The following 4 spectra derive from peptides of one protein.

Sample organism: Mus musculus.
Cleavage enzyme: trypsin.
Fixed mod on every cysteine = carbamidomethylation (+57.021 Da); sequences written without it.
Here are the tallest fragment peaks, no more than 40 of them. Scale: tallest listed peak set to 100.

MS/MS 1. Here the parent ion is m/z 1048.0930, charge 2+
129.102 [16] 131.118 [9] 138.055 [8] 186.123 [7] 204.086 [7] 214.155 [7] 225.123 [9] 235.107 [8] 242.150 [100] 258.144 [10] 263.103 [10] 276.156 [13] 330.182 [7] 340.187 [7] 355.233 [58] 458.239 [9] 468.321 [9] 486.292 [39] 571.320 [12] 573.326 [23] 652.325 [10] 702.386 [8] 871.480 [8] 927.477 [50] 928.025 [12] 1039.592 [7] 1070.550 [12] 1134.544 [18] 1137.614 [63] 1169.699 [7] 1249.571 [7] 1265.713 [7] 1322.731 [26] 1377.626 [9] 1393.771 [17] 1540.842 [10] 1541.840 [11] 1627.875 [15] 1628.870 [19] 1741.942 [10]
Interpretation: IQILSFAGKPLPQESPIEK
Confidence: 99%
Competing matches: none found
Ion assignments: 276.156 [y_2] | 486.292 [y_4] | 573.326 [y_5] | 927.477 [y_8] | 1137.614 [y_10] | 1265.713 [y_11] | 1322.731 [y_12] | 1393.771 [y_13] | 1540.842 [y_14] | 1627.875 [y_15] | 242.150 [b_2] | 355.233 [b_3] | 468.321 [b_4] | 129.102 [y_1-H2O] | 258.144 [y_2-H2O] | 225.123 [b_2-NH3] | 214.155 [a_2] | 1039.592 [precursor-NH3(2+)] | 186.123 [GK internal] | 235.107 [SF internal] | 340.187 [PIE internal] | 1541.840 [y_14 13C] | 1628.870 [y_15 13C]

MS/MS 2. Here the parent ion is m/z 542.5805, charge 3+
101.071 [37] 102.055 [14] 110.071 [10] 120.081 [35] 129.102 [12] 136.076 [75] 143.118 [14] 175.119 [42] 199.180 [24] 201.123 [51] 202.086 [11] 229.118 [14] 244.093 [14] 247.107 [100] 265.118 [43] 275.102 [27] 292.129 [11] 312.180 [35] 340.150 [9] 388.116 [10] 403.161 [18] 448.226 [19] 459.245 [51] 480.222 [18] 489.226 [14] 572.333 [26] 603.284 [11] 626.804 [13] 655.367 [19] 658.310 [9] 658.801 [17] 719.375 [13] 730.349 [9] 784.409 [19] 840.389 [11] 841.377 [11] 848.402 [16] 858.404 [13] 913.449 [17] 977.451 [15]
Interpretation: EYQDIEEM[Oxidation]IFHR
Confidence: 99%
Competing matches: none found
Ion assignments: 175.119 [y_1] | 312.180 [y_2] | 459.245 [y_3] | 572.333 [y_4] | 719.375 [y_5] | 848.402 [y_6] | 977.451 [y_7] | 489.226 [y_7(2+)] | 603.284 [y_9(2+)] | 655.367 [y_5-CH4SO] | 784.409 [y_6-CH4SO] | 913.449 [y_7-CH4SO] | 480.222 [y_7-H2O(2+)] | 658.310 [y_10-H2O(2+)] | 658.801 [y_10-NH3(2+)] | 275.102 [b_2-H2O] | 403.161 [b_3-H2O] | 102.055 [a_1] | 265.118 [a_2] | 201.123 [DI-CO internal] | 229.118 [DI internal] | 244.093 [QD internal] | 292.129 [YQ internal] | 101.071 [immonium Q] | 110.071 [immonium H] | 120.081 [immonium F] | 136.076 [immonium Y]

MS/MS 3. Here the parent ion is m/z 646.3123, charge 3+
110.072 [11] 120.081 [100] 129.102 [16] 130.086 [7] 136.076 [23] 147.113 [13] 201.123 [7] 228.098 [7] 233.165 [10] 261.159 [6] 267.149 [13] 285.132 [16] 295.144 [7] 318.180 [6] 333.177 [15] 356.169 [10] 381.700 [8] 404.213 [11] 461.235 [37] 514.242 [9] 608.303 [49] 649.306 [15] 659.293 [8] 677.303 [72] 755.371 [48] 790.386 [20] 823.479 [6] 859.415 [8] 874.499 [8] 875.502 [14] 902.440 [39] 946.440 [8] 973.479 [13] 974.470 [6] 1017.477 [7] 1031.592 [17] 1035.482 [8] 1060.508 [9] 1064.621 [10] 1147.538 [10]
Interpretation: FHATGYISSAFFFGAGEK
Confidence: 99%
Competing matches: none found
Ion assignments: 147.113 [y_1] | 333.177 [y_3] | 404.213 [y_4] | 461.235 [y_5] | 608.303 [y_6] | 755.371 [y_7] | 902.440 [y_8] | 973.479 [y_9] | 1060.508 [y_10] | 1147.538 [y_11] | 285.132 [b_2] | 356.169 [b_3] | 514.242 [b_5] | 677.303 [b_6] | 790.386 [b_7] | 1035.482 [b_10] | 129.102 [y_1-H2O] | 130.086 [y_1-NH3] | 659.293 [b_6-H2O] | 859.415 [b_8-H2O] | 946.440 [b_9-H2O] | 1017.477 [b_10-H2O] | 649.306 [a_6] | 201.123 [IS internal] | 267.149 [FF-CO internal] | 295.144 [FF internal] | 110.072 [immonium H] | 120.081 [immonium F] | 136.076 [immonium Y]

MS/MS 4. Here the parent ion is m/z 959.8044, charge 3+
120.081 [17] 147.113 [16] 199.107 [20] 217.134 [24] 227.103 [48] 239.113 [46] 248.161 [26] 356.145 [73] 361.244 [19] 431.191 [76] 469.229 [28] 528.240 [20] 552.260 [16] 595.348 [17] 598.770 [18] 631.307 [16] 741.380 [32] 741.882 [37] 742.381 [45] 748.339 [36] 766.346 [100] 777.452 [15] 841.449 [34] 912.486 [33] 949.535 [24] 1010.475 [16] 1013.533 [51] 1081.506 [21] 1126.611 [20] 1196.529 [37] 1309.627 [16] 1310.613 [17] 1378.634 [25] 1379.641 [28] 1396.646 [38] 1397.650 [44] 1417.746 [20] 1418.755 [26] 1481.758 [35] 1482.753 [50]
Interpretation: THPSQSQPFADLSPEELTAVM[Oxidation]SFLTK
Confidence: 99%
Competing matches: none found
Ion assignments: 147.113 [y_1] | 248.161 [y_2] | 361.244 [y_3] | 595.348 [y_5] | 742.381 [y_6] | 841.449 [y_7] | 912.486 [y_8] | 1013.533 [y_9] | 1126.611 [y_10] | 1481.758 [y_13] | 741.380 [y_13(2+)] | 239.113 [b_2] | 766.346 [b_7] | 1010.475 [b_9] | 1081.506 [b_10] | 1196.529 [b_11] | 598.770 [b_11(2+)] | 1309.627 [b_12] | 1396.646 [b_13] | 777.452 [y_7-CH4SO] | 949.535 [y_9-CH4SO] | 748.339 [b_7-H2O] | 1378.634 [b_13-H2O] | 199.107 [PE-CO internal] | 227.103 [PE internal] | 356.145 [PEE internal] | 431.191 [SQSQ internal] | 469.229 [PEEL internal] | 528.240 [PSQSQ internal] | 631.307 [PFADLS internal] | 120.081 [immonium F] | 741.882 [y_13(2+) 13C] | 1379.641 [b_13-H2O 13C] | 1397.650 [b_13 13C] | 1482.753 [y_13 13C]

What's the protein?
Amine oxidase [copper-containing] 3 (Aoc3, O70423).

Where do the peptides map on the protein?
THPSQSQPFADLSPEELTAVMSFLTK (52-77), EYQDIEEMIFHR (175-186), FHATGYISSAFFFGAGEK (489-506), IQILSFAGKPLPQESPIEK (605-623).

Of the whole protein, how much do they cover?
Together they cover 75 out of 765 residues (10%).